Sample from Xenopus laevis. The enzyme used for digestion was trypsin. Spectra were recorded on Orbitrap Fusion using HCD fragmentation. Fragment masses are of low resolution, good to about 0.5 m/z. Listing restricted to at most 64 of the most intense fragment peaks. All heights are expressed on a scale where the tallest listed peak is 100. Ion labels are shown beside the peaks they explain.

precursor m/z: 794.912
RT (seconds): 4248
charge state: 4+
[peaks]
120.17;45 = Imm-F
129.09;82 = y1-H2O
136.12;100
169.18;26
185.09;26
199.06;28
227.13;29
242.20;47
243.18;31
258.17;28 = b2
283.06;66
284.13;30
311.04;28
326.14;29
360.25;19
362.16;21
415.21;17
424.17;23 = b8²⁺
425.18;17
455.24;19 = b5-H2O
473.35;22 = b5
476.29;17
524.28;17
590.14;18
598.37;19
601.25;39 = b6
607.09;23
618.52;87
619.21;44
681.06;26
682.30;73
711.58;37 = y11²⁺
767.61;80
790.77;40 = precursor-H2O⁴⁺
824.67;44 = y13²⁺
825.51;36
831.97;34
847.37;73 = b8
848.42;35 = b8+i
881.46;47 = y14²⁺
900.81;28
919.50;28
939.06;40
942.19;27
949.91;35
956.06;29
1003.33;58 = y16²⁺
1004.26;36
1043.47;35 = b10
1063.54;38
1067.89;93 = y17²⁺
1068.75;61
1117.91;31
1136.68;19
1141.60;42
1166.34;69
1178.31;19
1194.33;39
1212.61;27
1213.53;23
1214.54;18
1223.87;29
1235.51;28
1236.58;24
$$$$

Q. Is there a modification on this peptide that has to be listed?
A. Nope.

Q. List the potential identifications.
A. KEGGTQMDPVEEDLLLKRPTFQFLEQK
Estimated confidence: almost certain, 99%

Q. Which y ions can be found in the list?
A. y11, y13, y14, y16 and y17.

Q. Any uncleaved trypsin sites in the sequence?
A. 2; cleavage was missed after K1 and K17.

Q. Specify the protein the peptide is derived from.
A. Protein ZAR1-like 1.S (zar1l.S, A0A1L8HBI7), residues 158 to 184.